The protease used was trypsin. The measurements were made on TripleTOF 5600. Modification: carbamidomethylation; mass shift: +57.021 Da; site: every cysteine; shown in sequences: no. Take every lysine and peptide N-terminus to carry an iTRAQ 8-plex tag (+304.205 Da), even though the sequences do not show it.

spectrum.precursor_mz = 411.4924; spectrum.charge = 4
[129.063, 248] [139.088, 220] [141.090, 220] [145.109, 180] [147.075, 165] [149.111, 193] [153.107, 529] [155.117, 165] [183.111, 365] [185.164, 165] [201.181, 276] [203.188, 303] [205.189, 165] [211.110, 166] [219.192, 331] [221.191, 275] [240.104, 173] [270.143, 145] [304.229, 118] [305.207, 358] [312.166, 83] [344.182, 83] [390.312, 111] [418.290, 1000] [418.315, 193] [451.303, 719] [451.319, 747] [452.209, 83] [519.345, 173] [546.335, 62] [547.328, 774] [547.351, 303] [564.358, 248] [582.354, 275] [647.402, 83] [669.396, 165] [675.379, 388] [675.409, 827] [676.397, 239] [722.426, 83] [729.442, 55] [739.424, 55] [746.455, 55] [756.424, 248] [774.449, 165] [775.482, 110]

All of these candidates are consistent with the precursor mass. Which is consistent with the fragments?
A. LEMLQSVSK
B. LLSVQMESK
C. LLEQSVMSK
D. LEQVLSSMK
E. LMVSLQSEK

D; LEQVLSSMK.

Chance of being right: 99%
Assigned peaks: 418.290: b1, 451.319: y1, 519.345: a2, 582.354: y2, 647.402: a3, 669.396: y3, 675.409: b3, 756.424: y4